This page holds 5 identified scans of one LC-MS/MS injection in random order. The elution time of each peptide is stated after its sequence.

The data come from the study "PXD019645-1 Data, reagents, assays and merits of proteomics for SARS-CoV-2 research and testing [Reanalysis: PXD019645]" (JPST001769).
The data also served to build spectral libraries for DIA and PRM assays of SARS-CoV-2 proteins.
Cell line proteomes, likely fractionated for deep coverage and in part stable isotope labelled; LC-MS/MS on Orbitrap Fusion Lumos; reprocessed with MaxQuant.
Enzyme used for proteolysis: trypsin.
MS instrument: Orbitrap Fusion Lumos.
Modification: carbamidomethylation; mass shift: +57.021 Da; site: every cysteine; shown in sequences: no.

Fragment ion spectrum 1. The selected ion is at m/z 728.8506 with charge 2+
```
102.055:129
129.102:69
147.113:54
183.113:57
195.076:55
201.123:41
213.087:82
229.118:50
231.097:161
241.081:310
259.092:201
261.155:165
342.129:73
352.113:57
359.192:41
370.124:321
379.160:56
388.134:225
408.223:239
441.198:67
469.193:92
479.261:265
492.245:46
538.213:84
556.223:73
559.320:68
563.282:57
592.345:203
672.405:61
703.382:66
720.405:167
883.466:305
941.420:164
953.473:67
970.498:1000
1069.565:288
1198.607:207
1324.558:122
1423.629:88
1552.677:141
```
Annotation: y1 147.113, y2 261.155, y3 408.223, y4 479.261, y5 592.345, y6 720.405, y7 883.466, y8 970.498, y9 1069.565, y10 1198.607, b2 259.092, b3 388.134, y1-H2O 129.102, y6-NH3 703.382, y8-NH3 953.473, b2-H2O 241.081, b3-H2O 370.124, b4-H2O 469.193, b5-H2O 556.223, a1 102.055, a2 231.097, internal EV-CO 201.123, internal EV 229.118, internal SYQ 379.160, internal SYQL 492.245
Assignment: EEEVSYQLAFNK
Probability: 0.99
Elution time: 10.3 minutes

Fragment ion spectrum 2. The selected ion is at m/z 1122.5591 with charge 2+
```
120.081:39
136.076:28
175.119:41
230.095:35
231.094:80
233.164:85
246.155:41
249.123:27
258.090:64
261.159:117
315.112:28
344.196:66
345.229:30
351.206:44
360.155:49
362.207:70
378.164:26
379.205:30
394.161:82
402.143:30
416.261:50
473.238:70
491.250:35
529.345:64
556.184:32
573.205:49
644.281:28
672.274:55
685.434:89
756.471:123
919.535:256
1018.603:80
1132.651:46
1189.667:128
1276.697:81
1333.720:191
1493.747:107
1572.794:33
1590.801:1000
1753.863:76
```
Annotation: y1 175.119, y2 246.155, y4 416.261, y5 529.345, y7 685.434, y8 756.471, y9 919.535, y10 1018.603, y11 1132.651, y12 1189.667, y13 1276.697, y14 1333.720, y15 1493.747, y16 1590.801, y17 1753.863, b2 261.159, b3 362.207, b4 491.250, y16-H2O 1572.794, b3-H2O 344.196, b4-H2O 473.238, a2 233.164, internal PC-CO 230.095, internal FT 249.123, internal PC 258.090, internal PCG 315.112, internal FTE-H2O 360.155, internal FTE 378.164, internal TEY 394.161, internal PCGS 402.143, internal PCGSGN 573.205, imm(F) 120.081, imm(Y) 136.076
Assignment: LFTEYPCGSGNVYAGVLAVAR
Probability: 0.99
Elution time: 14.4 minutes

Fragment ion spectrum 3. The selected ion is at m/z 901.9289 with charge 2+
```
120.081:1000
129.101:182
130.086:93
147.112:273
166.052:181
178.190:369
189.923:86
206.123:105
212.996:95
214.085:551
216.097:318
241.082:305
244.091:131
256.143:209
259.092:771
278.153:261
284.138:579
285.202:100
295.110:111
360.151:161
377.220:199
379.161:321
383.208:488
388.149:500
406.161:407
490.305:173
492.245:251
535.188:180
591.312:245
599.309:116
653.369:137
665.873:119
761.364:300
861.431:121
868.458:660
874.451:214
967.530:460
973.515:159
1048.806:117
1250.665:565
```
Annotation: y1 147.112, y2 278.153, y3 377.220, y4 490.305, y5 653.369, y7 868.458, y8 967.530, y10 1250.665, b2 259.092, b3 406.161, y1-H2O 129.101, y1-NH3 130.086, b2-H2O 241.082, b3-H2O 388.149, b4-H2O 535.188, internal SQ 216.097, internal PW-CO 256.143, internal PW 284.138, internal FM(ox) 295.110, internal SQY 379.161, internal PWV 383.208, internal SQYL 492.245, internal PWVSQY 761.364, imm(F) 120.081
Assignment: EEFM(ox)PWVSQYLVMK
Probability: 0.99
Elution time: 15.3 minutes

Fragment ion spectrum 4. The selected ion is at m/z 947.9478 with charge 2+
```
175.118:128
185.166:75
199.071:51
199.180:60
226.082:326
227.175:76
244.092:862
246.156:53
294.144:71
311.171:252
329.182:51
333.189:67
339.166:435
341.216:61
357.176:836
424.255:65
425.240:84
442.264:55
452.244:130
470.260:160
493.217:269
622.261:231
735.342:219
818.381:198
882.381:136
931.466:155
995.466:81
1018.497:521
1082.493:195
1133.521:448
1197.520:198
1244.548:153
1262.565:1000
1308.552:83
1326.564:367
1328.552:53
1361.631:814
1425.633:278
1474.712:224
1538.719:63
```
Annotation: y1 175.118, y2 246.156, y3 333.189, y4 493.217, y5 622.261, y6 735.342, y7 882.381, y8 995.466, y9 1082.493, y10 1197.520, y11 1326.564, y12 1425.633, y13 1538.719, b2 244.092, b3 357.176, b4 470.260, y7-CH4SO 818.381, y8-CH4SO 931.466, y9-CH4SO 1018.497, y10-CH4SO 1133.521, y11-CH4SO 1262.565, y11-H2O 1308.552, y12-CH4SO 1361.631, y13-CH4SO 1474.712, b2-H2O 226.082, b3-H2O 339.166, a3 329.182, a4 442.264, internal LL-CO 199.180, internal LL 227.175, internal NLL 341.216
Assignment: ENLLVEDSLM(ox)IECSAR
Probability: 0.99
Elution time: 13.0 minutes

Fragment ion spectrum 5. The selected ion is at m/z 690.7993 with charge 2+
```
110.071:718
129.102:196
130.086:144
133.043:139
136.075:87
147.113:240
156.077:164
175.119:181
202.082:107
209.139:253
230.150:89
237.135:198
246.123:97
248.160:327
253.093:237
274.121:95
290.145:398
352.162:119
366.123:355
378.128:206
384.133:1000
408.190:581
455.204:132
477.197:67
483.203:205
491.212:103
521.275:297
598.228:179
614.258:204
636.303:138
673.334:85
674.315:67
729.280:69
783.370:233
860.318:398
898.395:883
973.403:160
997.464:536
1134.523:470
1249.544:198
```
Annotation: y1 147.113, y2 248.160, y3 408.190, y4 521.275, y5 636.303, y6 783.370, y7 898.395, y8 997.464, y9 1134.523, y10 1249.544, b3 384.133, b4 483.203, b5 598.228, b7 860.318, b8 973.403, y1-H2O 129.102, y1-NH3 130.086, y2-H2O 230.150, b3-H2O 366.123, a4 455.204, internal HV-CO 209.139, internal HV 237.135, internal DH 253.093, internal IC 274.121, internal DHV 352.162, internal DFD 378.128, internal VDFD 477.197, internal DFDI 491.212, imm(H) 110.071, imm(C(cam)) 133.043
Assignment: MDHVDFDICTK
Probability: 0.99
Elution time: 8.6 minutes